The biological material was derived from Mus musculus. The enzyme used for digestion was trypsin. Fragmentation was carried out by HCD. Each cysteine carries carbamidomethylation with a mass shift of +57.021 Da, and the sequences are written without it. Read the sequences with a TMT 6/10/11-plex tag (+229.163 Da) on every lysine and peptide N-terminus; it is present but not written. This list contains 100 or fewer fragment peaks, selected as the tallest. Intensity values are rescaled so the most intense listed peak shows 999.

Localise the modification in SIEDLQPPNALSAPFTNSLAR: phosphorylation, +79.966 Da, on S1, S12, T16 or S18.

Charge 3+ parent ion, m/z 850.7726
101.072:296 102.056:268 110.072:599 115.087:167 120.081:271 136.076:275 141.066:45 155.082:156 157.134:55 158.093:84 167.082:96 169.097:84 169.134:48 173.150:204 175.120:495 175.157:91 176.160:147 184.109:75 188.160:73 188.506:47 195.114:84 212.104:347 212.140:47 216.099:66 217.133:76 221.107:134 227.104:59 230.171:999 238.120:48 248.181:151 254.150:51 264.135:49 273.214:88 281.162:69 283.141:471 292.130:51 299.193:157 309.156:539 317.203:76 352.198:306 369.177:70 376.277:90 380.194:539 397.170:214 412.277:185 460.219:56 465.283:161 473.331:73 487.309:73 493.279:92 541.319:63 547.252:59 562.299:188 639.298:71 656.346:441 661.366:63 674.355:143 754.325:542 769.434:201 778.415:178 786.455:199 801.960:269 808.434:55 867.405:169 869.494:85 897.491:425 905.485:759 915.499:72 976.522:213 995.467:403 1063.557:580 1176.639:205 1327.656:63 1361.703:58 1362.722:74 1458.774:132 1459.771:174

The signal assigned to b4 at 754.325, b6 at 995.467 and y10 at 1063.557 is compatible with S1 and not with S12. What is seen for b4 at 754.325, y8 at 905.485 and y10 at 1063.557 fits S1 and does not fit T16. Supporting ion data: b4 at 754.325, y8 at 905.485 and y10 at 1063.557. Fit: S1, not S18. It sits on S1: S[+79.9663]IEDLQPPNALSAPFTNSLAR.

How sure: very high
Interpreted peaks: 101.07 immonium Q; 102.06 immonium E; 120.08 immonium F; 158.09 y1-NH3; 175.12 y1; 230.17 cleaved tag; 283.14 int. PNA; 309.16 int. PPN; 369.18 a1; 380.19 int. PPNA; 397.17 b1; 412.28 b2-H3PO4; 460.22 int. PFTN; 493.28 int. PPNAL; 541.32 b3-H3PO4; 547.25 int. PFTNS; 639.30 b3; 656.35 b4-H3PO4; 661.37 y6; 754.33 b4; 769.43 b5-H3PO4; 778.42 y15^2; 808.43 y7; 867.41 b5; 897.49 b6-H3PO4; 905.49 y8; 976.52 y9; 995.47 b6; 1063.56 y10; 1176.64 y11; 1458.77 y14; 1459.77 y14+i